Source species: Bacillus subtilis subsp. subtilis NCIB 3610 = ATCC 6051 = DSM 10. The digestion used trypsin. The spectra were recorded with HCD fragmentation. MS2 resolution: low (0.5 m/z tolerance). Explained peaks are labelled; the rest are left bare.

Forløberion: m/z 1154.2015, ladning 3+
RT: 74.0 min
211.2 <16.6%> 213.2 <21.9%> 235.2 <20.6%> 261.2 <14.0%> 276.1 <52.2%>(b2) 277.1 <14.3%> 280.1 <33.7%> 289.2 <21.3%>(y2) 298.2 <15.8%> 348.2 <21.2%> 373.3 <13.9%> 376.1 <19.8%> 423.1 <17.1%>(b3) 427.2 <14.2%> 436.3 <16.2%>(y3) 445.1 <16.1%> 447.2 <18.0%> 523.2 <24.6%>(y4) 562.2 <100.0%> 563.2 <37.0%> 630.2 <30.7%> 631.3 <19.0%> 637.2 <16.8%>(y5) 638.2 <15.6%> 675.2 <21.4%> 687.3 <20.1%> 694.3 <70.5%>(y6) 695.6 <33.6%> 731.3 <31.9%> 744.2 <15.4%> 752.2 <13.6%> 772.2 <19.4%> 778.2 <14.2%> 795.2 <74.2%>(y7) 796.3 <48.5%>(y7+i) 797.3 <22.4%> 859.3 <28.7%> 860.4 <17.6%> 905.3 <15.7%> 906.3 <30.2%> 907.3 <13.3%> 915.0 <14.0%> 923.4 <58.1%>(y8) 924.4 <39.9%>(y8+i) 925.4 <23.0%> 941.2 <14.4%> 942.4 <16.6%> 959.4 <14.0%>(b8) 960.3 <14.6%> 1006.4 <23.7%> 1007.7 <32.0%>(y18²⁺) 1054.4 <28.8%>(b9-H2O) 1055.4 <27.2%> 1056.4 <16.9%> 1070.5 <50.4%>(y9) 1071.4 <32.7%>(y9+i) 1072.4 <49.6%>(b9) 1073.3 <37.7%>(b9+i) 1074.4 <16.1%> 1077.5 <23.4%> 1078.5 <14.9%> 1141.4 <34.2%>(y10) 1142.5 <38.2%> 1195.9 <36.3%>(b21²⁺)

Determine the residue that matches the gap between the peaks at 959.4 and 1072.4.
Difference 113.0, in line with leucine or isoleucine (L/I) (residue mass 113.1).

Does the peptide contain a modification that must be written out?
Yes. Reportable: oxidation on M28.

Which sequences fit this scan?
FQFSQSSFLPDYADPISFLEAFQTGNSM(ox)NR, probability 99%

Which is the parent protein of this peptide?
Dipeptide-binding protein DppE (dppE, P26906), residues 438 to 467.